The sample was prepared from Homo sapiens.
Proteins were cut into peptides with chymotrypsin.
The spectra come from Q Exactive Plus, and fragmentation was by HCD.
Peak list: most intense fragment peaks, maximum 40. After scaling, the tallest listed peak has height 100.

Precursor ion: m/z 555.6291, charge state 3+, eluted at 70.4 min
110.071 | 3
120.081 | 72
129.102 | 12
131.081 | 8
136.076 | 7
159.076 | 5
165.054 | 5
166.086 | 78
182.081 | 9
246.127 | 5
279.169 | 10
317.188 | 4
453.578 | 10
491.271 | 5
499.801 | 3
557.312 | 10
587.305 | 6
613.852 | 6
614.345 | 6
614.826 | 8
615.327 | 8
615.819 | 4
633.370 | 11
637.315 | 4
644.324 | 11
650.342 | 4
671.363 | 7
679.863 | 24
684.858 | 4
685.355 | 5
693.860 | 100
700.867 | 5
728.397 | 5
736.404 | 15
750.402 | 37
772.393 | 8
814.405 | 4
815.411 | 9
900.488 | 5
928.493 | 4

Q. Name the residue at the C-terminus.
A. F, phenylalanine.

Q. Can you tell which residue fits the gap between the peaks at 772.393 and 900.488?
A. Subtraction gives 128.095, which matches the residue mass of lysine (K) (128.095).

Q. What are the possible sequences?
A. SADDRVKKC(cam)IGGVIF - almost certain

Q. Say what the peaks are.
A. 693.860 [b13^2]; 166.086 [y1]; 120.081 [Imm-F]; 750.402 [b14^2]; 644.324 [b12^2]; 279.169 [y2]; 772.393 [b7]; 131.081 [a2]; 587.305 [b10^2]; 900.488 [b8]; 685.355 [b13-H2O^2 13C]; 159.076 [b2]; 615.819 [b11^2]; 684.858 [b13-H2O^2]

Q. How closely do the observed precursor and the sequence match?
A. m/z calculated: 555.6311. Resulting error: -3.7 ppm.